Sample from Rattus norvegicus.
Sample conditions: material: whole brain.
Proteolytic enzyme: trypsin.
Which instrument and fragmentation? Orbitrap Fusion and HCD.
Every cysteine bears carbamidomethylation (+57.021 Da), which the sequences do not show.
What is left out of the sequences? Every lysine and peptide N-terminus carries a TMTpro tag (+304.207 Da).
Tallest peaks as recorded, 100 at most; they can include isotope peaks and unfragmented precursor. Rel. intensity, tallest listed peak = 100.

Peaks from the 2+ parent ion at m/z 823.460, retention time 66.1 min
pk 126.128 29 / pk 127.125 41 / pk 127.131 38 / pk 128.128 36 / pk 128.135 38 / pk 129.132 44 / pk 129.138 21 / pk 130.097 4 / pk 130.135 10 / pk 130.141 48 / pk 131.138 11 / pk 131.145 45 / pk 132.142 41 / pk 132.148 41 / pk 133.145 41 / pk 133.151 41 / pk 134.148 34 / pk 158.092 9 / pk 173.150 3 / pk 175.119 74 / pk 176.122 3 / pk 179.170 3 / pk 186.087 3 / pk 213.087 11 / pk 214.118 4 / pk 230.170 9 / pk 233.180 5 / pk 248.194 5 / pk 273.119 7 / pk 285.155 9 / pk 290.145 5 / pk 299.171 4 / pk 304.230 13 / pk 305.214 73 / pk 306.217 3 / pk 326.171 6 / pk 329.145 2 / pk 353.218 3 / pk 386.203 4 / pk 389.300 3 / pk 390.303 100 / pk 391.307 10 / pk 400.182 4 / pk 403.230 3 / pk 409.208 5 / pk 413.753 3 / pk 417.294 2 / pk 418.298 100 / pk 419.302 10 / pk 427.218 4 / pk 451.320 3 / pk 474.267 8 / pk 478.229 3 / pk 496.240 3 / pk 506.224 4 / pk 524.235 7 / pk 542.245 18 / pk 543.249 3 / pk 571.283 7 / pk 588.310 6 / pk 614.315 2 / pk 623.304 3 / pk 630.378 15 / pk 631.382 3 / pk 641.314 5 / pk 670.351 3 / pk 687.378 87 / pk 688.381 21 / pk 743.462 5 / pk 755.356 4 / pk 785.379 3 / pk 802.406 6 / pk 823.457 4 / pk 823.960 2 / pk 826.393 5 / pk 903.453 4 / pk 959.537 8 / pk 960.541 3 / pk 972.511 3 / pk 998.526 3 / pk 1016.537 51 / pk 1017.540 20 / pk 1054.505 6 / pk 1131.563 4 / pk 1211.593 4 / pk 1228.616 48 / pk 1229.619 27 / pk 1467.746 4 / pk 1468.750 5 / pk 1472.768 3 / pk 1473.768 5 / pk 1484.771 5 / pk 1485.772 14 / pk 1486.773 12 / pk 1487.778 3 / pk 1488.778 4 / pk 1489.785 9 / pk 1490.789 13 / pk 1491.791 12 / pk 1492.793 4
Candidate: IPDLTDVNAIDR [99%]
Mods: only the fixed ones
Molecular formula: C65[13C]7H121N17[15N]2O24
Intensity explained: 88%
Cleavages seen: 11 of 11
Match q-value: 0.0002
Explained peaks: tag reporter 126.128, tag reporter 127.125, tag reporter 127.131, tag reporter 128.128, tag reporter 128.135, tag reporter 129.132, tag reporter 129.138, tag reporter 130.135, tag reporter 130.141, tag reporter 131.138, tag reporter 131.145, tag reporter 132.142, tag reporter 132.148, tag reporter 133.145, tag reporter 133.151, tag reporter 134.148, y1-NH3 158.092, y1 175.119, y1 M+1 176.122, NA internal 186.087, PD internal 213.087, VN internal 214.118, y2-NH3 273.119, VNA internal 285.155, y2 290.145, NAI internal 299.171, whole tag 305.214, whole tag M+1 306.217, PDL internal 326.171, DVN internal 329.145, y3-NH3 386.203, a1 390.303, a1 M+1 391.307, DVNA internal 400.182, y3 403.230, b1 418.298, b1 M+1 419.302, PDLT internal 427.218, y4 474.267, PDLTD internal 542.245, PDLTD internal M+1 543.249, y5-NH3 571.283, y5 588.310, b3 630.378, b3 M+1 631.382, PDLTDV internal 641.314, y6-NH3 670.351, y6 687.378, y6 M+1 688.381, b4 743.462, y7-NH3 785.379, y7 802.406, parent(2+) 823.457, parent(2+) M+1 823.960, y8 903.453, b6 959.537, b6 M+1 960.541, y9-H2O 998.526, y9 1016.537, y9 M+1 1017.540, y10 1131.563, y11-NH3 1211.593, y11 1228.616, y11 M+1 1229.619